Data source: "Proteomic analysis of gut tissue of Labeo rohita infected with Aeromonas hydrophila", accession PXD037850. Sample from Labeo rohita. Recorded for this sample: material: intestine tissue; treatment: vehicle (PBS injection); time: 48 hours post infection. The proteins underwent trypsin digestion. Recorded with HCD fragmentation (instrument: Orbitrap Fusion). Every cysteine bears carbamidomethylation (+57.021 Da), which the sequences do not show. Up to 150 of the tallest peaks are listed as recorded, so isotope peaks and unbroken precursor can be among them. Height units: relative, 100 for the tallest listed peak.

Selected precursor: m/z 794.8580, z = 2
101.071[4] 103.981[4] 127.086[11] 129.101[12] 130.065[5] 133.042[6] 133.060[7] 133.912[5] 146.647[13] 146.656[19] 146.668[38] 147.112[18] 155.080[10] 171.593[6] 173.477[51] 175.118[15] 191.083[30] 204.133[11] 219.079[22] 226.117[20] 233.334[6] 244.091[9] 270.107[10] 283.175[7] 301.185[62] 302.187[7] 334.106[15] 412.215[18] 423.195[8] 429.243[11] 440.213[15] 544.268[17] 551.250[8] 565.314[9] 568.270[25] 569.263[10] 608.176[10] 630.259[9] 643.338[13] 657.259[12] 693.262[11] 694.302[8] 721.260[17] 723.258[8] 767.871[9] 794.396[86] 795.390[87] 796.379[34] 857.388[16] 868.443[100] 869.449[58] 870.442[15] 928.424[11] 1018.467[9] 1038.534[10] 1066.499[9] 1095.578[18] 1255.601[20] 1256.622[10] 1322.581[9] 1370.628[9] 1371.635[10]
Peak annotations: 868.443 = y8, 301.185 = y3, 869.449 = y8 M+1, 191.083 = a2, 568.270 = int PQVDQ, 219.079 = b2, 226.117 = int PQ, 1255.601 = y12, 1095.578 = y11, 147.112 = y1, 412.215 = y4-NH3, 544.268 = y5, 721.260 = b7, 440.213 = int PQVD, 334.106 = b3, 643.338 = y6, 657.259 = b7-CH4SO, 129.101 = y1-H2O, 429.243 = y4, 204.133 = y2, 693.262 = a7, 1371.635 = y13 M+1, 608.176 = b6, 155.080 = b2-CH4SO, 270.107 = b3-CH4SO, 1370.628 = y13, 244.091 = int DQ, 302.187 = y3 M+1, 283.175 = y3-H2O, 133.042 = imm(C(cam)), 101.071 = imm(Q)
Possible sequences:
  M[Oxidation]ADCGGLPQVDQPGK - almost certain, 99%
Mods: oxidation on M1 | Chemical formula: C64H105N19O24S2 | Calculated monoisotopic mass: 1587.7021 Da | Share of listed intensity explained: 53% | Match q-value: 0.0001 | Stretches of unproven order: M1-A2, P8-Q9